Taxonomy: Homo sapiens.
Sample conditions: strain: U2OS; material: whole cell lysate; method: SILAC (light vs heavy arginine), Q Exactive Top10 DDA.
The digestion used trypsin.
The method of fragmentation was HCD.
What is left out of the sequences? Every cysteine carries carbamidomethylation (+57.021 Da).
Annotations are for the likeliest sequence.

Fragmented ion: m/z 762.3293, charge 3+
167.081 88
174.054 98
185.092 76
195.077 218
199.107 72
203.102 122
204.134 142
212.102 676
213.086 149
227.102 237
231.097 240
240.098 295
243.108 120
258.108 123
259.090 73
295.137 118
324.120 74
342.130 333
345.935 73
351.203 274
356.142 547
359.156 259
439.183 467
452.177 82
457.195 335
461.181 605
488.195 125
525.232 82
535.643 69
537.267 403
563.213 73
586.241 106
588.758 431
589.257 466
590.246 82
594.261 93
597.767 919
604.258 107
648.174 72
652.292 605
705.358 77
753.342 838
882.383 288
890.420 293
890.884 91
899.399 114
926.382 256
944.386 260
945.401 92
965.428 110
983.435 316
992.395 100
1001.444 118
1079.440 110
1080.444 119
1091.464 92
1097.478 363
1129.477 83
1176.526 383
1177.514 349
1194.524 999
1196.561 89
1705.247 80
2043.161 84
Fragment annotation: 204.134 [y2 +GK] | 351.203 [y3 +F] | 537.267 [y5 +GE] | 652.292 [y6 +N[+0.9840]] | 753.342 [y7 +T] | 882.383 [y8 +E] | 983.435 [y9 +T] | 1097.478 [y10 +N] | 1194.524 [y11 +P] | 597.767 [y11(2+)] | 899.399 [y16(2+)] | 231.097 [b2 +ET] | 488.195 [b4 +EQ] | 944.386 [b8] | 1091.464 [b9 +F] | 965.428 [y9-18] | 1080.444 [y10-17] | 1176.526 [y11-18] | 588.758 [y11-18(2+)] | 589.257 [y11-17(2+)] | 890.884 [y16-17(2+)] | 213.086 [b2-18] | 342.130 [b3-18] | 926.382 [b8-18] | 203.102 [a2] | 199.107 [int. PE-28] | 212.102 [int. PN] | 227.102 [int. PE] | 240.098 [int. EQ-18] | 258.108 [int. EQ] | 259.090 [int. EE] | 359.156 [int. TEQ] | 457.195 [int. PEET] | 604.258 [int. PEETF]
Call: ETEQPEETFPNTETN[+0.9840]GEFGK
Est. probability: 99%
PTMs: deamidation on N15; Chemical formula: C97H141N23O41; Calculated mass: 2283.9655 Da; Precursor error: +0.2 ppm; Matched intensity: 70%; Source protein: Heterogeneous nuclear ribonucleoprotein K (HNRNPK, P61978); Location: 2-21; Species: Homo sapiens